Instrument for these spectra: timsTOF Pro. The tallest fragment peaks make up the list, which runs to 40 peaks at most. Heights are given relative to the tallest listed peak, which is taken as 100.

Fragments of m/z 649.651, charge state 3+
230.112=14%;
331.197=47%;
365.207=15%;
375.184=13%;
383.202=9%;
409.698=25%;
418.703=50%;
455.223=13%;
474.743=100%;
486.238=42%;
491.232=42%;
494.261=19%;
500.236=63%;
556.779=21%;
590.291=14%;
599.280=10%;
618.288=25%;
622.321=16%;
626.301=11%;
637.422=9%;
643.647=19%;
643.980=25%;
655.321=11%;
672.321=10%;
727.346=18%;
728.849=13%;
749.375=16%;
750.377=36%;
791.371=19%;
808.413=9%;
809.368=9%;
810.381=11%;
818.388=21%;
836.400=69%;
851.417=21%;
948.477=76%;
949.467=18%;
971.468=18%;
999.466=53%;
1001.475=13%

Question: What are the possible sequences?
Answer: AHRPETGSYPTQQYPSK [firm, 99%]

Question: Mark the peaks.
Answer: 230.11 int TQ, 331.20 y3, 365.21 b3, 375.18 b7^2+, 383.20 int RPE, 409.70 b8-18^2+, 418.70 b8^2+, 455.22 int PTQQ, 474.74 y8^2+, 491.23 b9-18^2+, 494.26 y4, 500.24 b9^2+, 599.28 b11^2+, 618.29 int PTQQY, 622.32 y5, 643.65 prec-18^3+, 643.98 prec-17^3+, 727.35 b13^2+, 749.38 b7, 750.38 y6, 818.39 b8-18, 836.40 b8, 851.42 y7, 948.48 y8, 971.47 a9, 999.47 b9